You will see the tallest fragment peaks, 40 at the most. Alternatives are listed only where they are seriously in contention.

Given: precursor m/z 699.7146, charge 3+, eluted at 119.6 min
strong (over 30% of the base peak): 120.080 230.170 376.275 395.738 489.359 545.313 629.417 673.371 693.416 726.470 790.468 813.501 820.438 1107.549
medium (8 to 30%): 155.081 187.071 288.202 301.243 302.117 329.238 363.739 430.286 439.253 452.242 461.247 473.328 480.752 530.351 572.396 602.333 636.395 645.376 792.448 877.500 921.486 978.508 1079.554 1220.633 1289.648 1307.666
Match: [+229.1629]-VTN[+0.9840]GAFTGEISPGM[+15.9949]IK[+229.1629]
Match confidence: 99%
Alternatives: nothing close
PTMs: a TMT 6/10/11-plex tag on the N-terminus, deamidation on N3, oxidation on M14 and a TMT 6/10/11-plex tag on K16; Precursor mass error: -0.5 ppm; Matched intensity: 91%; Bond coverage: 15 of 15; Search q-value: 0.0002; Organism: Felis catus; Observed mass: 2096.122 Da; Order not fixed by the main ion series: none
Peak annotations:
120.080: imm F
155.081: int. PG
187.071: int. GE
230.170: whole tag
301.243: a1
302.117: int. PGM[+15.9949]
329.238: b1
363.739: y5-CH4SO^2
376.275: y1
395.738: y5^2
430.286: b2
439.253: y6^2
489.359: y2
545.313: b3
572.396: y3-CH4SO
602.333: b4
629.417: y4-CH4SO
636.395: y3
645.376: a5
673.371: b5
693.416: y4
726.470: y5-CH4SO
790.468: y5
792.448: a6
813.501: y6-CH4SO
820.438: b6
877.500: y6
921.486: b7
978.508: b8
1079.554: a9
1107.549: b9
1220.633: b10
1289.648: b11-H2O
1307.666: b11

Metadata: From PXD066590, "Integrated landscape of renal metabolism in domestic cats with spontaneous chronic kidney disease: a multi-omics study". The specimen is from Felis catus. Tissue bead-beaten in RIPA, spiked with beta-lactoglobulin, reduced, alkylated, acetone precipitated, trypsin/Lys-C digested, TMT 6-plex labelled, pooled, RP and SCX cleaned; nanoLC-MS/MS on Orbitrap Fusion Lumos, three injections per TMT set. Experimental condition: material: kidney cortex. The proteins had been digested by trypsin. The mass spectrometer was Orbitrap Fusion Lumos.